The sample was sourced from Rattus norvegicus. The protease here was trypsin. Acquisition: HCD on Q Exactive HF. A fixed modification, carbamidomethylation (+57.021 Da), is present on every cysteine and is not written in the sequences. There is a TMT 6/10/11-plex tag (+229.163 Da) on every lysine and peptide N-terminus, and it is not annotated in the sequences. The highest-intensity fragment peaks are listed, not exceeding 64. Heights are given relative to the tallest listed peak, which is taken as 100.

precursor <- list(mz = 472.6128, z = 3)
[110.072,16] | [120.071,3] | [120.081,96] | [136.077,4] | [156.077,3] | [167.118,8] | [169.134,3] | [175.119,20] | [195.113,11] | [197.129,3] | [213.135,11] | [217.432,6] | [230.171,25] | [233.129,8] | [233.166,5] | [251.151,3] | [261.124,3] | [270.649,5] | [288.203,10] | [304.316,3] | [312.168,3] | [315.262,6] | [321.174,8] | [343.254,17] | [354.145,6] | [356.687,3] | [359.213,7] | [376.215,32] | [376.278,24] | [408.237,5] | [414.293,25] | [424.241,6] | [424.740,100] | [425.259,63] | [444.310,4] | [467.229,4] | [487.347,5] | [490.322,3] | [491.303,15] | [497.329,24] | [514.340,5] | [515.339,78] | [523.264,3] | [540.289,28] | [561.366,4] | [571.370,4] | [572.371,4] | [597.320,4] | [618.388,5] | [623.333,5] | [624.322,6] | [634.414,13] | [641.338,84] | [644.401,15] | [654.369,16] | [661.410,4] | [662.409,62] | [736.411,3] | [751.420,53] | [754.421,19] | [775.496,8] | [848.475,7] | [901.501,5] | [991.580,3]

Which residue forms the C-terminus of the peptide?
It is arginine (R).

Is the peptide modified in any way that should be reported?
No, there is none to report.

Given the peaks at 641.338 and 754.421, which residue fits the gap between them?
That is a gap of 113.083, so it matches leucine or isoleucine (L/I) (residue mass 113.084).

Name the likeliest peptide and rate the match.
IATFITDHIR
Probability correct: 99%

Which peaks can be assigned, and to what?
175.119 y1; 288.203 y2; 425.259 y3; 213.135 y3++; 540.289 y4; 270.649 y4++; 641.338 y5; 321.174 y5++; 754.421 y6; 343.254 b1; 414.293 b2; 515.339 b3; 662.409 b4; 775.496 b5; 408.237 y3-NH3; 523.264 y4-NH3; 623.333 y5-H2O; 312.168 y5-H2O++; 736.411 y6-H2O; 497.329 b3-H2O; 644.401 b4-H2O; 315.262 a1; 487.347 a3; 634.414 a4; 251.151 int(HI); 467.229 int(ITDH); 110.072 immonium H; 120.081 immonium F; 230.171 intact tag